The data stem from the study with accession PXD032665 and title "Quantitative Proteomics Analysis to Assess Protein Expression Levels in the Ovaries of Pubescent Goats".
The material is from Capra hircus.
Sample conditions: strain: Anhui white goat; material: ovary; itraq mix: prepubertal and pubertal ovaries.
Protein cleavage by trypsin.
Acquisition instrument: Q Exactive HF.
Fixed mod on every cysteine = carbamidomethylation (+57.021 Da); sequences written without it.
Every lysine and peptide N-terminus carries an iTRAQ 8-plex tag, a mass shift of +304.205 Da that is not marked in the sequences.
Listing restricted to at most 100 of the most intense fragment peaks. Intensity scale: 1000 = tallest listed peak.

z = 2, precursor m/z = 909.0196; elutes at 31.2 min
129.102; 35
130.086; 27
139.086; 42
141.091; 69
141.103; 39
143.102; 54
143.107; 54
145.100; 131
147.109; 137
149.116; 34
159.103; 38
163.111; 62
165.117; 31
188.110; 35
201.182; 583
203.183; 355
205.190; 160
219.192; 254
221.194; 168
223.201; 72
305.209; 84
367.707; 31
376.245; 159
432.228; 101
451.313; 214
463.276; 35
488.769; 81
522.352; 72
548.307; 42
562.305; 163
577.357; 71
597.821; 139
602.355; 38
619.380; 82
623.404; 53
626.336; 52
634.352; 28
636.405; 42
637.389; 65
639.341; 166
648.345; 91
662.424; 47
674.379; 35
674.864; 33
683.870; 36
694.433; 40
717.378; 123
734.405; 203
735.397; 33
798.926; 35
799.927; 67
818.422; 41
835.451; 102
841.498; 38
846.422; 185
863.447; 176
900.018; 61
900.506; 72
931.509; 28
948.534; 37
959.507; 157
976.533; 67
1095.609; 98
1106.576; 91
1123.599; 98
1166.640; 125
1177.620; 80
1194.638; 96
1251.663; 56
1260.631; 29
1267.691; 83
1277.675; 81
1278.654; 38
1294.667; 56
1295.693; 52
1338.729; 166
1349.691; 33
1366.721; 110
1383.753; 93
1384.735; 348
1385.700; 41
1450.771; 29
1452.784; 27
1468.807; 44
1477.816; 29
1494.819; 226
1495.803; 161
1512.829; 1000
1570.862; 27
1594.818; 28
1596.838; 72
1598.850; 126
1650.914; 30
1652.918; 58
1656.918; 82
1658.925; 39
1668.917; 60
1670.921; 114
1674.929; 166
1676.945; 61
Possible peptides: {"ASRDEIFATAK": "high, 99%"}
PTMs: only the fixed ones | Formula: C66[13C]14H133N21[15N]2O24 | Calculated mass: 1816.0304 Da | Intensity explained: 40% | Bond coverage: 10 of 10 | Species: Capra hircus | Residues whose order the peaks leave open: none
Assigned peaks: tag ion at 305.209 | b(1) at 376.245 | b(5)^2 at 432.228 | y(1) at 451.313 | b(2) at 463.276 | b(6)^2 at 488.769 | y(2) at 522.352 | b(7)^2 at 562.305 | b(8)^2 at 597.821 | b(3)-17 at 602.355 | b(3) at 619.380 | y(3) at 623.404 | b(9)-18^2 at 639.341 | b(9)^2 at 648.345 | b(10)-18^2 at 674.864 | b(10)^2 at 683.870 | y(4) at 694.433 | b(4)-17 at 717.378 | b(4) at 734.405 | a(5) at 835.451 | y(5) at 841.498 | b(5)-17 at 846.422 | b(5) at 863.447 | p-18^2 at 900.018 | p-17^2 at 900.506 | a(6) at 948.534 | b(6)-17 at 959.507 | b(6) at 976.533 | a(7) at 1095.609 | b(7)-17 at 1106.576 | b(7) at 1123.599 | a(8) at 1166.640 | b(8)-17 at 1177.620 | b(8) at 1194.638 | a(9) at 1267.691 | b(9)-18 at 1277.675 | b(9)-17 at 1278.654 | b(9) at 1295.693 | a(10) at 1338.729 | b(10)-17 at 1349.691 | b(10) at 1366.721